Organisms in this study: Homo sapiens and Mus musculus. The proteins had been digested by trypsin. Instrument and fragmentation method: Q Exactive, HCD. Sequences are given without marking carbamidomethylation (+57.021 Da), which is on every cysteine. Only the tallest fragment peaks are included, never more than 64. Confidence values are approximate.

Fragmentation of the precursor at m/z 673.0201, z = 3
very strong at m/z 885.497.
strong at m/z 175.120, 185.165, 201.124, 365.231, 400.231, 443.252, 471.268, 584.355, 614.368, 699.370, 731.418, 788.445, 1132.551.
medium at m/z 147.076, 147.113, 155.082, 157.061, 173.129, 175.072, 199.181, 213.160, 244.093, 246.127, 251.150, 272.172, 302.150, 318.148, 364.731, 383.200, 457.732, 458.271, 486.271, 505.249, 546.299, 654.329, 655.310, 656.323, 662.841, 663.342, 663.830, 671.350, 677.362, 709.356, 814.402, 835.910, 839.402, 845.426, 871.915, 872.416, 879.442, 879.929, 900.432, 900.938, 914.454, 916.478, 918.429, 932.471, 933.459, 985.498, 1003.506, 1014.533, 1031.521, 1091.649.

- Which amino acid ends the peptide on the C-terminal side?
  R (arginine).

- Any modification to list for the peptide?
  No, none to report.

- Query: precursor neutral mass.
  2016.038 Da, from (m/z − 1.00728) × 3.

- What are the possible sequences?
  1. KTSLDVSNSAEPGFLAPGAR (99%)

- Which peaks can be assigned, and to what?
  155.082: int(PG)
173.129: int(SL-CO)
175.120: y1+
201.124: int(SL)
302.150: int(PGF)
383.200: y4-NH3+
400.231: y4+
443.252: y9++
457.732: b9-H2O++
471.268: y5+
486.271: int(PGFLA)
584.355: y6+
731.418: y7+
788.445: y8+
885.497: y9+
914.454: b9-H2O+
932.471: b9+
985.498: b10-H2O+
1003.506: b10+
1014.533: y10+
1132.551: b11+

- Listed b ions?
  b9, b10 and b11.